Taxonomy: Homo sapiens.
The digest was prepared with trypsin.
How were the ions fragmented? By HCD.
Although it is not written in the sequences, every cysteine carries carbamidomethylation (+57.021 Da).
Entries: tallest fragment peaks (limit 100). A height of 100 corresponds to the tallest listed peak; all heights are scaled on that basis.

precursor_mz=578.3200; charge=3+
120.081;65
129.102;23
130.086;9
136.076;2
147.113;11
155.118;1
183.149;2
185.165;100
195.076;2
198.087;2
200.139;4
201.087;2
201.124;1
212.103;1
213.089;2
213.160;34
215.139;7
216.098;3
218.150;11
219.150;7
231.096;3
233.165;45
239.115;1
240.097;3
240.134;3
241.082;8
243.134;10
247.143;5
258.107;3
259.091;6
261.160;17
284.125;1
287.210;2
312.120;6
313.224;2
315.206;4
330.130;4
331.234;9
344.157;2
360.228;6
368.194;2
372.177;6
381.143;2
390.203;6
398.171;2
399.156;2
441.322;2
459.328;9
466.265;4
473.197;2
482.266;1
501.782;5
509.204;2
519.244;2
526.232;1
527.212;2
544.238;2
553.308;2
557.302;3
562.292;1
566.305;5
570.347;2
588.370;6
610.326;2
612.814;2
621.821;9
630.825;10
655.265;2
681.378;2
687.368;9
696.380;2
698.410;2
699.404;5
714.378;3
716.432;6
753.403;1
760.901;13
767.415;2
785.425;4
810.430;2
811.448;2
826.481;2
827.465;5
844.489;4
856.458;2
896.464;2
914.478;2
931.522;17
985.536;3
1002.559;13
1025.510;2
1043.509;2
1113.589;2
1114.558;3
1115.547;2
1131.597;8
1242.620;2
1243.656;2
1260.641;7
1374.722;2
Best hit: IVFLEEASQQEKLAK (prob. 99%)
Mass error: -1.5 ppm | Share of listed intensity explained: 86% | From protein: Guanine deaminase (GDA, Q9Y2T3) | Position in protein: 42-56 | Measured neutral mass: 1731.938 Da
Peak assignments: 120.081 immonium F | 129.102 y1-H2O | 130.086 y1-NH3 | 147.113 y1 | 185.165 a2 | 198.087 int. SQ-H2O | 200.139 y2-H2O | 201.087 int. EA | 201.124 y2-NH3 | 213.160 b2 | 215.139 int. LE-CO | 216.098 int. SQ | 218.150 y2 | 219.150 int. VF-CO | 231.096 int. EE-CO | 233.165 int. FL-CO | 240.097 int. QE-H2O | 241.082 int. EE-H2O | 243.134 int. LE | 247.143 int. VF | 258.107 int. QE | 259.091 int. EE | 261.160 int. FL | 312.120 int. EEA-H2O | 313.224 y3-H2O | 330.130 int. EEA | 331.234 y3 | 344.157 int. SQQ | 360.228 b3 | 372.177 int. LEE | 390.203 int. FLE | 441.322 y4-H2O | 459.328 y4 | 466.265 y8²⁺ | 473.197 int. SQQE | 501.782 y9²⁺ | 519.244 int. FLEE | 557.302 y10-H2O²⁺ | 566.305 y10²⁺ | 588.370 y5 | 621.821 y11-H2O²⁺ | 630.825 y11²⁺ | 687.368 y12²⁺ | 699.404 y6-NH3 | 716.432 y6 | 760.901 y13²⁺ | 810.430 y14²⁺ | 826.481 y7-H2O | 827.465 y7-NH3 | 844.489 y7 | 931.522 y8 | 985.536 y9-NH3 | 1002.559 y9 | 1113.589 y10-H2O | 1131.597 y10 | 1260.641 y11